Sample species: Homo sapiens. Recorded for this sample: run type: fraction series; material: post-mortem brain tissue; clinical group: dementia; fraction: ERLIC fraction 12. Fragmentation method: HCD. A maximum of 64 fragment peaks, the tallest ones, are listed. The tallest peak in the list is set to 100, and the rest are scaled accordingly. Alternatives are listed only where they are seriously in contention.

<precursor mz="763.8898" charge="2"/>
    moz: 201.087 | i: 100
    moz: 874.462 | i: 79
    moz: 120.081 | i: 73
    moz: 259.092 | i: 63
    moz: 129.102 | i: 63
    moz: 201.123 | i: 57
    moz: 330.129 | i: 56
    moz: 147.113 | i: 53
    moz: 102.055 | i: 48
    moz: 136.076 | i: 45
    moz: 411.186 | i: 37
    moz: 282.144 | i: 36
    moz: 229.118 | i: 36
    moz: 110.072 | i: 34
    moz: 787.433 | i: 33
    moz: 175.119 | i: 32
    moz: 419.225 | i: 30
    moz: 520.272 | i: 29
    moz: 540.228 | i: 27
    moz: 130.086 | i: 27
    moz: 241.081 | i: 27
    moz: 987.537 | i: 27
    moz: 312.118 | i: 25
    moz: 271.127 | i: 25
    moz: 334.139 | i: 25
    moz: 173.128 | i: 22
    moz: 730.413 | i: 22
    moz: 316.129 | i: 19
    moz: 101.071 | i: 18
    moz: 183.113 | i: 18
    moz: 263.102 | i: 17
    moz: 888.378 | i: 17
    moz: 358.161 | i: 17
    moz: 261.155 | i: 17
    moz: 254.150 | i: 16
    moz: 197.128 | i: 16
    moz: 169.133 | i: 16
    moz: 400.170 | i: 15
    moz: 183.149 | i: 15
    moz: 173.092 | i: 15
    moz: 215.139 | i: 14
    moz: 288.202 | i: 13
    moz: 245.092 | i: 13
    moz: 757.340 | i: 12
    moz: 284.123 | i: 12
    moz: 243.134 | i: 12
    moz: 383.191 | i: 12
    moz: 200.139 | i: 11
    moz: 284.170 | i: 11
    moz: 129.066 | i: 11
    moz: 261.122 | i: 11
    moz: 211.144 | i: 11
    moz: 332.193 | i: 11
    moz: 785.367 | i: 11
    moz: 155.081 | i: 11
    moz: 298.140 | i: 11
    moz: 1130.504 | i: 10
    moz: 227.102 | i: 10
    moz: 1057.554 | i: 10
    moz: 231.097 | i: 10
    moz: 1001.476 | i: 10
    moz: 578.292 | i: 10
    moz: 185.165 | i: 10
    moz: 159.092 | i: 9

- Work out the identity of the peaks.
  147.113	y1
261.155	y2
332.193	y3
419.225	y4
520.272	y5
730.413	y7
787.433	y8
874.462	y9
987.537	y10
282.144	b3
411.186	b4
540.228	b5
129.102	y1-H2O
130.086	y1-NH3
183.113	a2
254.150	a3
383.191	a4
312.118	AEE-H2O internal
330.129	AEE internal
101.071	imm Q
102.055	imm E

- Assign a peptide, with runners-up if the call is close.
  * (-17.03)-QVAEEISGPLTSANK, very high

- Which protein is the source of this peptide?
  Flotillin-1 (FLOT1, O75955), residues 363 to 377.

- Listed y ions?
  y1, y2, y3, y4, y5, y7, y8, y9 and y10.

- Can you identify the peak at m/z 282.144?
  m/z 282.144 is labelled b3, which refers to the first 3 residues (QVA), charge 1+.

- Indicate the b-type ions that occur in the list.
  b3, b4 and b5.